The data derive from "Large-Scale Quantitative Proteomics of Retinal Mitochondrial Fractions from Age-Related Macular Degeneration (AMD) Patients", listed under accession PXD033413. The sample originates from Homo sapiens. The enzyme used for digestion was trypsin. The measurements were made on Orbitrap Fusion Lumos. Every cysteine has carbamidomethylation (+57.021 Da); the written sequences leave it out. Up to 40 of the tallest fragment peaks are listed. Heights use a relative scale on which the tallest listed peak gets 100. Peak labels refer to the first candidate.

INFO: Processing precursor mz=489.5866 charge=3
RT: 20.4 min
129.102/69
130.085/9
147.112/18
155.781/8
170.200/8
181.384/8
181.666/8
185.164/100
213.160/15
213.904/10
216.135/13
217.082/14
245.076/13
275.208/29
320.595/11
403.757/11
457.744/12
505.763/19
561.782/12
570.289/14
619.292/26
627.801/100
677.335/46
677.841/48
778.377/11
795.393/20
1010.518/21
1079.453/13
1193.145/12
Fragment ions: 147.11 [y1 +K], 275.21 [y2 +K], 795.39 [y6], 1010.52 [y8 +SK], 505.76 [y8(2+)], 570.29 [y9(2+) +E], 627.80 [y10(2+) +D], 677.34 [y11(2+) +V], 213.16 [b2 +IV], 129.10 [y1-H2O], 130.09 [y1-NH3], 778.38 [y6-NH3], 561.78 [y9-NH3(2+)], 619.29 [y10-NH3(2+)], 185.16 [a2], 216.14 [int. SK], 217.08 [int. ES], 245.08 [int. DE], 677.84 [y11(2+) 13C]
Suggested sequence: IVDESKNYQDKK
ID confidence: 99%
Mods: none
Bond coverage: 7 of 11
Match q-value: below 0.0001
Protein: Rod cGMP-specific 3',5'-cyclic phosphodiesterase subunit beta (PDE6B, P35913)
Location: 682-693
Organism: Homo sapiens
Neutral mass: 1465.738 Da